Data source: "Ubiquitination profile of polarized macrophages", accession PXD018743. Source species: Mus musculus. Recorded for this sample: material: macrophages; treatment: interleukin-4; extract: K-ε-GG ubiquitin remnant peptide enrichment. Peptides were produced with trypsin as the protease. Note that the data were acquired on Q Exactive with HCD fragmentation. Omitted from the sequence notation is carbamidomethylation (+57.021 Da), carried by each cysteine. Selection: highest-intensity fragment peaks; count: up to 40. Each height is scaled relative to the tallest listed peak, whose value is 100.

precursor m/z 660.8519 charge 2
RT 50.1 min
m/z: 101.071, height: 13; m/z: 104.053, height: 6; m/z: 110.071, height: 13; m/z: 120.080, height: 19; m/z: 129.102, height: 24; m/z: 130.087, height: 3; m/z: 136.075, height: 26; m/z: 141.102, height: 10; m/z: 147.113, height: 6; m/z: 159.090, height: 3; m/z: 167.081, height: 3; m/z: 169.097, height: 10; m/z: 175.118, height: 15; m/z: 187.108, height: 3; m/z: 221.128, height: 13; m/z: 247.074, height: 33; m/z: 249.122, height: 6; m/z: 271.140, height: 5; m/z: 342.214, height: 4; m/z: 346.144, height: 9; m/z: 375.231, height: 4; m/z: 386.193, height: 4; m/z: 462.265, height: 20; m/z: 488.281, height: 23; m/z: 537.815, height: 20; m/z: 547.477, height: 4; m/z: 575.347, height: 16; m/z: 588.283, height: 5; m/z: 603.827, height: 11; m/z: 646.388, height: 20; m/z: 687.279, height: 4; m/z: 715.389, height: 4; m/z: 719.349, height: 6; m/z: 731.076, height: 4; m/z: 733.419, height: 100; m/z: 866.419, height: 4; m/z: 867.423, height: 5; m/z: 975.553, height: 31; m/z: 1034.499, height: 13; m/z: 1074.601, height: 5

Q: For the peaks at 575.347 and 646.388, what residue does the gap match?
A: Here the gap is 71.041, a match for alanine (A) with its residue mass of 71.037.

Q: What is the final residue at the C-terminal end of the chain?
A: Arginine, i.e. R.

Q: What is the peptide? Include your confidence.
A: MDVK[GG]SALSTVR, probability 99%

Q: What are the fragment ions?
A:
  104.053 imm(M)
  175.118 y1
  247.074 b2
  342.214 VK[GG] internal
  346.144 b3
  375.231 y3
  462.265 y4
  488.281 y8++
  537.815 y9++
  575.347 y5
  588.283 b4
  646.388 y6
  733.419 y7
  975.553 y8

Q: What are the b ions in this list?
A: b2, b3 and b4.

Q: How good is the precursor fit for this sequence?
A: The theoretical m/z is 660.8506, which gives an error of +1.9 ppm.

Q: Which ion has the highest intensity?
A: The annotation at m/z 733.419 is y7, which stands for the last 7 residues (SALSTVR), charge 1+.

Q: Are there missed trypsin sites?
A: None present.